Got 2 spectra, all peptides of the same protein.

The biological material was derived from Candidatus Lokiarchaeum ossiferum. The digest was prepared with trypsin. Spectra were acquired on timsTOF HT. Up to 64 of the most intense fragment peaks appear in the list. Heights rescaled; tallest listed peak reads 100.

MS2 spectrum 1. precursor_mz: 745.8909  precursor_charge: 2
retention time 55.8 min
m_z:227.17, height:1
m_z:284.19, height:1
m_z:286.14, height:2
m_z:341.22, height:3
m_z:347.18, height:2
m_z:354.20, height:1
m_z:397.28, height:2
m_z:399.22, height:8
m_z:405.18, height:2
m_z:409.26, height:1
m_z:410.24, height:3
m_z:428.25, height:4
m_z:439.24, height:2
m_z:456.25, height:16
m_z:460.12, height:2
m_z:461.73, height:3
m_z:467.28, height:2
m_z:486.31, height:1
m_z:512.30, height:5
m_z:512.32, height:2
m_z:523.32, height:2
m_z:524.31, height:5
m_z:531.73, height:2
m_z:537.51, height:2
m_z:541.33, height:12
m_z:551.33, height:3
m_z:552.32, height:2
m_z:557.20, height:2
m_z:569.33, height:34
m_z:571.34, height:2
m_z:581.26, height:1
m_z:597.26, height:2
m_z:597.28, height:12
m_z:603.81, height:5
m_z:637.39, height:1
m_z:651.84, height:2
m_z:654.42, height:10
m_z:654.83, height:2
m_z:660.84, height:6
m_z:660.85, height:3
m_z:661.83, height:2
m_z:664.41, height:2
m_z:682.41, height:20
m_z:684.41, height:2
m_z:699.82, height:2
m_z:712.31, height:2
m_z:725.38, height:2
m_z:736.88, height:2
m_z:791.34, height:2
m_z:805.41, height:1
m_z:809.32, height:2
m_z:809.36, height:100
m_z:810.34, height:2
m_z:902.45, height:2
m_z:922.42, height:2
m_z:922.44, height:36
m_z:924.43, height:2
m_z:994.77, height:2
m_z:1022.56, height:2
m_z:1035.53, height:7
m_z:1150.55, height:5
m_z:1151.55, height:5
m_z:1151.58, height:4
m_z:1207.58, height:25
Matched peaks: y5 597.28, y6 712.31, y7 809.36, y7²⁺ 405.18, y8 922.44, y8²⁺ 461.73, y9 1035.53, y10 1150.55, y11 1207.58, y12²⁺ 660.84, b4 341.22, b5 456.25, b6 569.33, b7 682.41, b11 1022.56, y12-H2O²⁺ 651.84, b7-H2O 664.41, a5 428.25, a6 541.33, a7 654.42, precursor-H2O²⁺ 736.88, internal-IGD 286.14, internal-IIGD 399.22, y10 isotope 1151.55
Match: GIIGDILPDGAYMR
Assignment confidence: 99%

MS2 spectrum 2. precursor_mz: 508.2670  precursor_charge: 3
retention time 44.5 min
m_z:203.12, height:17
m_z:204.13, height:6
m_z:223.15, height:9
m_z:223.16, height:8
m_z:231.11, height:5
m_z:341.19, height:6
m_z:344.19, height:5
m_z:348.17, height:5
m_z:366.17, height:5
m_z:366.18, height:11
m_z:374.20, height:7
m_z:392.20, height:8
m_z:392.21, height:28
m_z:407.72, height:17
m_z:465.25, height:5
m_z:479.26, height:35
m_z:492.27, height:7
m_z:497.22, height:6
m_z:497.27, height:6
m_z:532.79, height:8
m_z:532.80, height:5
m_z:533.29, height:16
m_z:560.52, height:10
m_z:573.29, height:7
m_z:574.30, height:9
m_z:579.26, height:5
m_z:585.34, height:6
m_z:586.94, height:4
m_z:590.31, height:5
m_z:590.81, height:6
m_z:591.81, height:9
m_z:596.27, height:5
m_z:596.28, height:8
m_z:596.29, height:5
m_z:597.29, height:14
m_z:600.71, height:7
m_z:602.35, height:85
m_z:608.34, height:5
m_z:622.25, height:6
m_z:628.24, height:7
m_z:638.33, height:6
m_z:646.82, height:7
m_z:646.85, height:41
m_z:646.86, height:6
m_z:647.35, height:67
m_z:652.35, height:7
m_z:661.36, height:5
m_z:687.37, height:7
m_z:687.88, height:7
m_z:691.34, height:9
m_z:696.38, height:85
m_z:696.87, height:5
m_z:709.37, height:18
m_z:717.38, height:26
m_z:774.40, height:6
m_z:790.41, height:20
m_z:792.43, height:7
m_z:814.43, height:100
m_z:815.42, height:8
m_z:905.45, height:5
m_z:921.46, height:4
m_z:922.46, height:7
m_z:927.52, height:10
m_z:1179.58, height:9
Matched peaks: y4 392.21, y6 602.35, y7 717.38, y8 814.43, y8²⁺ 407.72, y9 927.52, y10²⁺ 532.79, y11 1179.58, y11²⁺ 590.31, y12²⁺ 646.85, y13²⁺ 696.38, b2 231.11, b5 596.28, b6 709.37, b8 921.46, y4-H2O 374.20, y12-NH3²⁺ 638.33, y13-H2O²⁺ 687.37, y13-NH3²⁺ 687.88, a2 203.12, internal-IDH 366.18, internal-IDHL 479.26
Match: MVIDHLPDPITGSK
Assignment confidence: 99%

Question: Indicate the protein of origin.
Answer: Elongation factor 2 (NEF87_001175, A0ABY6HN09).

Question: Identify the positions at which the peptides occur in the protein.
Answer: MVIDHLPDPITGSK (256-269), GIIGDILPDGAYMR (663-676).

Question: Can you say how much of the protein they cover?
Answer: They account for 28 of the protein's 750 residues (4%).